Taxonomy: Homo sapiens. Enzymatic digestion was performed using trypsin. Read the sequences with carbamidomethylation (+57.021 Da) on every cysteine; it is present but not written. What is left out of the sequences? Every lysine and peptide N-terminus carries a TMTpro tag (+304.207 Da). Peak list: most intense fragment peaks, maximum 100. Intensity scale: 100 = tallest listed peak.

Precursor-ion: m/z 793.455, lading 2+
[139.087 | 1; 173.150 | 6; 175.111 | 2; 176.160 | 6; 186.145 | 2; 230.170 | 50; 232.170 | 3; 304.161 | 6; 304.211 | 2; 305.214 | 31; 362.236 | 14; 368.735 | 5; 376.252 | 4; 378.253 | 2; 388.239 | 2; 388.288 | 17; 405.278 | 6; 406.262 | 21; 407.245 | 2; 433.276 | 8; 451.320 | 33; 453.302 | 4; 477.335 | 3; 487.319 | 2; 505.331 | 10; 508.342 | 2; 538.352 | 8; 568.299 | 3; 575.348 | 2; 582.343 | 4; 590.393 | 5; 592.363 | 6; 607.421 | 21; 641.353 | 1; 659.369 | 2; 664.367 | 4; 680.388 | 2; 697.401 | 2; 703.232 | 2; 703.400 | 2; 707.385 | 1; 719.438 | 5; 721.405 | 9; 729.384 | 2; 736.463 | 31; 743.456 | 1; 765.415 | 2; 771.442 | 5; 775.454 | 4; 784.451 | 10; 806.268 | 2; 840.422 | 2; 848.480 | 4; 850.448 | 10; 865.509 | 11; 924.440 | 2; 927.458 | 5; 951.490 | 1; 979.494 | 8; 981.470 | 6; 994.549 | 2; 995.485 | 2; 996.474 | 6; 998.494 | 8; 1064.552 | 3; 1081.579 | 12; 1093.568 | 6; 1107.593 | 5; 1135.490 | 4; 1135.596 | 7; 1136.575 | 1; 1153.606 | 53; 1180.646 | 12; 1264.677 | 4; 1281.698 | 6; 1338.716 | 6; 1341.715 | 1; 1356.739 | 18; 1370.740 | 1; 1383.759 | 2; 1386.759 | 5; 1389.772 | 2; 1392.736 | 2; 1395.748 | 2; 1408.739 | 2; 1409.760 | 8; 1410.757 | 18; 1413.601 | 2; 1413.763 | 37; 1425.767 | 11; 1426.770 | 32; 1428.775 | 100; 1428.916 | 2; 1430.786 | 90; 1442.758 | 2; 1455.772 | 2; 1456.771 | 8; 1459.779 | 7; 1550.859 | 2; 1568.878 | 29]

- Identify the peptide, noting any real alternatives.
  TVSEEERK
P(correct): 0.99
Other candidates: none found

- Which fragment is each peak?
  451.320 y1 | 607.421 y2 | 736.463 y3 | 865.509 y4 | 994.549 y5 | 1081.579 y6 | 1180.646 y7 | 406.262 b1 | 505.331 b2 | 592.363 b3 | 721.405 b4 | 850.448 b5 | 979.494 b6 | 1135.596 b7 | 568.299 b7++ | 590.393 y2-NH3 | 719.438 y3-NH3 | 848.480 y4-NH3 | 1064.552 y6-NH3 | 487.319 b2-H2O | 703.400 b4-H2O | 477.335 a2 | 951.490 a6 | 1107.593 a7 | 784.451 parent-H2O++ | 305.214 cleaved tag

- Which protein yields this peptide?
  Myosin light chain kinase, smooth muscle (MYLK, Q15746), residues 937 to 944.

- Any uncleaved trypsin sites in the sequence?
  Missed sites: 1, after R7.

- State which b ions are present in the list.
  b1, b2, b3, b4, b5, b6 and b7.

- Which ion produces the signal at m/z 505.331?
  The signal at m/z 505.331 is annotated b2: the first 2 residues (TV), charge 1+.